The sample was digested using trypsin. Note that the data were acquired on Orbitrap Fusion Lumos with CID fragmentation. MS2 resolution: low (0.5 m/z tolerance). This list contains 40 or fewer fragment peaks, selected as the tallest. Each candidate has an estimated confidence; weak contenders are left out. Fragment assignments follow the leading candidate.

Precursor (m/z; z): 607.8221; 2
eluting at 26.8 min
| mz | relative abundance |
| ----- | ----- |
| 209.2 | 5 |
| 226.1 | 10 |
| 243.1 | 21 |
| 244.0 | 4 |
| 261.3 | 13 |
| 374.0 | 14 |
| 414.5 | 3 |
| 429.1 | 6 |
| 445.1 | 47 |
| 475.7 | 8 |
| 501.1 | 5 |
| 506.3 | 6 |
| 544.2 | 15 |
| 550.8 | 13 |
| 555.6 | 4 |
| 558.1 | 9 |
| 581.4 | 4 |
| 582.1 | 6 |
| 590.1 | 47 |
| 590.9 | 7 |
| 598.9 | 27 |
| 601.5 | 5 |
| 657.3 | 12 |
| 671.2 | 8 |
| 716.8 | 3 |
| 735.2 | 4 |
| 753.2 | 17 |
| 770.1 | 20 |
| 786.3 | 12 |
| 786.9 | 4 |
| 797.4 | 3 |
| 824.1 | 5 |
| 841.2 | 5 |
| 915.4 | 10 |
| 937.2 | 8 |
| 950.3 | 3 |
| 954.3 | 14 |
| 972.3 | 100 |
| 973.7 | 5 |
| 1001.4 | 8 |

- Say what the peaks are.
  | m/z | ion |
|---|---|
| 374.0 | y3 |
| 445.1 | y4 |
| 544.2 | y5 |
| 657.3 | y6 |
| 786.3 | y7 |
| 915.4 | y8 |
| 972.3 | y9 |
| 550.8 | y10^2 |
| 429.1 | b4 |
| 558.1 | b5 |
| 671.2 | b6 |
| 770.1 | b7 |
| 841.2 | b8 |
| 954.3 | b9 |
| 226.1 | b2-NH3 |
| 753.2 | b7-NH3 |
| 243.1 | b2 or y2-H2O |
| 598.9 | parent-H2O^2 |

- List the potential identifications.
  NQGEELVALNK
Probability: 0.99

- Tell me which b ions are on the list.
  b4, b5, b6, b7, b8 and b9.